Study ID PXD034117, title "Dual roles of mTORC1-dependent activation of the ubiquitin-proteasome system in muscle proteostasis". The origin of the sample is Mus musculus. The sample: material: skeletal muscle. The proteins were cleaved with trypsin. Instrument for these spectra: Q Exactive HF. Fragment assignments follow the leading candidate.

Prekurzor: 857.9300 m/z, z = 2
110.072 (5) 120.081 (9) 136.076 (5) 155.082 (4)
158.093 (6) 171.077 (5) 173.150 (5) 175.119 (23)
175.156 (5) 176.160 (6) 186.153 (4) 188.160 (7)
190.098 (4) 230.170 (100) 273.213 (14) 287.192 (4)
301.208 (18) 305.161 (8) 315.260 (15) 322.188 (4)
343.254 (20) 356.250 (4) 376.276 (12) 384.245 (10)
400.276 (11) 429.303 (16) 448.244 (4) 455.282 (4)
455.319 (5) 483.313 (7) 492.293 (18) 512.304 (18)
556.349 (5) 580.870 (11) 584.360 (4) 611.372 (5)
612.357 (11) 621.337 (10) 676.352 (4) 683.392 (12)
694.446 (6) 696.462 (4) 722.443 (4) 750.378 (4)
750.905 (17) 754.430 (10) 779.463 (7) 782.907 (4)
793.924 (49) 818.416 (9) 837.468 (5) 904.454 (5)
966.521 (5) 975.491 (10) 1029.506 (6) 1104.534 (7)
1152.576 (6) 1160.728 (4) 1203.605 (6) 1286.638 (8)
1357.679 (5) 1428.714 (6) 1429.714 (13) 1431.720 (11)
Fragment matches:
- 175.12: y(1) +R
- 322.19: y(2) +F
- 492.29: y(4) +GI
- 621.34: y(5) +E
- 750.38: y(6) +E
- 301.21: b(1) +[+229.1629]-A
- 448.24: b(2) +M[+15.9949]
- 676.35: b(4) +VE
- 158.09: y(1)-NH3
- 305.16: y(2)-NH3
- 904.45: y(8)-CH4SO
- 975.49: y(9)-CH4SO
- 1104.53: y(10)-CH4SO
- 1203.61: y(11)-CH4SO
- 384.25: b(2)-CH4SO
- 483.31: b(3)-CH4SO
- 612.36: b(4)-CH4SO
- 683.39: b(5)-CH4SO
- 754.43: b(6)-CH4SO
- 273.21: a(1)
- 120.08: immonium F
- 230.17: whole tag
Putative peptide: [+229.1629]-AM[+15.9949]VEAAM[+15.9949]EEGIFR (confidence 0.90)
Modified residues: a TMT 6/10/11-plex tag on the N-terminus, oxidation on M2 and oxidation on M7
Molecular formula: C70[13C]4H120N17[15N]O24S2
Mass error: +10.8 ppm
Intensity explained: 46%
Protein: Voltage-dependent L-type calcium channel subunit alpha-1S (Cacna1s, Q02789)
Residues: 1587-1599
Residues whose order the peaks leave open: V3-E4, A5-M7, G10-I11